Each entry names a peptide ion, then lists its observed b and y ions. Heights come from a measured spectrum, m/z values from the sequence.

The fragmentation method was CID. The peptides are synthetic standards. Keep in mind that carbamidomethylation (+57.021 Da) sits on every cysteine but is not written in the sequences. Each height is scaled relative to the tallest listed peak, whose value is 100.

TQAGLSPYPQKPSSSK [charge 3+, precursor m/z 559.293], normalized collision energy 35
230.114 8 b2
301.151 3 b3
429.738 3 y8^2+
471.256 1 b5
603.312 13 y11^2+
659.854 4 y12^2+
688.364 28 y13^2+
723.883 100 y14^2+
858.468 2 y8

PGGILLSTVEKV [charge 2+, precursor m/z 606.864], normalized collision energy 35
212.103 16 b3
246.181 14 y2
325.187 50 b4
375.224 11 y3
438.271 52 b5
474.292 9 y4
501.316 2 y9^2+
548.324 43 b11^2+
551.355 77 b6
558.337 9 y11^2+
575.340 25 y5
638.387 14 b7
662.372 80 y6
739.435 5 b8
775.456 84 y7
838.503 9 b9
888.540 100 y8
967.546 36 b10
1001.624 5 y9
1058.646 16 y10
1095.641 9 b11
1115.667 20 y11

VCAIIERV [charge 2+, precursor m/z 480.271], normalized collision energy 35
260.106 40 b2
274.187 5 y2
331.143 30 b3
403.230 18 y3
421.731 33 b7^2+
430.737 24 y7^2+
444.228 23 b4
516.314 50 y4
557.312 7 b5
629.398 39 y5
686.354 2 b6
700.435 100 y6
842.455 1 b7
860.466 4 y7

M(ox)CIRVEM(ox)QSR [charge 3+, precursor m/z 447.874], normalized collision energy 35
175.119 3 y1
262.151 3 y2
289.133 7 b4^2+
308.073 10 b2
333.647 13 y5^2+
383.182 3 y6^2+
390.210 30 y3
403.188 13 b6^2+
421.157 53 b3
461.232 47 y7^2+
517.774 100 y8^2+
537.245 13 y4
577.258 7 b4
584.251 10 b9^2+
597.790 30 y9^2+
666.288 7 y5